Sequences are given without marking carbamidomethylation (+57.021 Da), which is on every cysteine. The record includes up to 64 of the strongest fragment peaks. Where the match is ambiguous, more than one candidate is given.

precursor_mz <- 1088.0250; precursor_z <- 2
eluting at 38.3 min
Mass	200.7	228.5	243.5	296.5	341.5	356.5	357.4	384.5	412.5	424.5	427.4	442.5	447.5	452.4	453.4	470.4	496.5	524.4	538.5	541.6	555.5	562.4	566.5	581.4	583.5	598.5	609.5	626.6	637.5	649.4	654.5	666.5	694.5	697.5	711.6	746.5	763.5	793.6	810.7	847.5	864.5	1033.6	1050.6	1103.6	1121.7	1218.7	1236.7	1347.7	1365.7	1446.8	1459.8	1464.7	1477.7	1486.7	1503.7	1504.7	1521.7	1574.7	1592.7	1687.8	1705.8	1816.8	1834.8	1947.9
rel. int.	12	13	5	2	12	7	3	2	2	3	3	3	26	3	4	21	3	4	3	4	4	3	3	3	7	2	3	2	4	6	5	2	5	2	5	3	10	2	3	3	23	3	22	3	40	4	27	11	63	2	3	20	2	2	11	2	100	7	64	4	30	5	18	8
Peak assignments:
mz,ion
447.5,y4
562.4,y5
649.4,y6
763.5,y7
864.5,y8
1050.6,y9
1121.7,y10
1236.7,y11
1365.7,y12
1464.7,y13
1521.7,y14
1592.7,y15
1705.8,y16
1834.8,y17
1947.9,y18
341.5,b3
470.4,b4
583.5,b5
654.5,b6
711.6,b7
810.7,b8
746.5,y7-NH3
847.5,y8-NH3
1033.6,y9-NH3
1103.6,y10-H2O
1218.7,y11-H2O
1347.7,y12-H2O
1446.8,y13-H2O
1503.7,y14-H2O
452.4,b4-H2O
453.4,b4-NH3
566.5,b5-NH3
637.5,b6-NH3
694.5,b7-NH3
793.6,b8-NH3
442.5,a4
555.5,a5
626.6,a6
Proposed peptide: NILELAGVEDAWTNSDGNTR [very likely, 90%]
Modifications: none
Elemental formula: C91H143N27O35
Matched intensity: 85%
Neutral mass: 2174.035 Da
Order taken from the database: N1-I2, G17-R20

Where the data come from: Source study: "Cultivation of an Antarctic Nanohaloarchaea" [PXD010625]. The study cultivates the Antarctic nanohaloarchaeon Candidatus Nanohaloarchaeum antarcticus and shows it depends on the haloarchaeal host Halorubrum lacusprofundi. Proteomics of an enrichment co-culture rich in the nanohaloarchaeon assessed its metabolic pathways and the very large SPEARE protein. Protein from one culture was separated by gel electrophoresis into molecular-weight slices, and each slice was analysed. Conditions of this sample: run type: fraction series; organism: Candidatus Nanohaloarchaeum antarcticus with Halorubrum lacusprofundi (enrichment co-culture); material: cells (whole cell protein extract); extract: SDS-PAGE gel slice, in-gel trypsin digest; fraction: gel slice below 52 kDa. Proteolysis: trypsin. Data acquired on Orbitrap Fusion Lumos. Expect fragment mass errors of up to 0.5 m/z.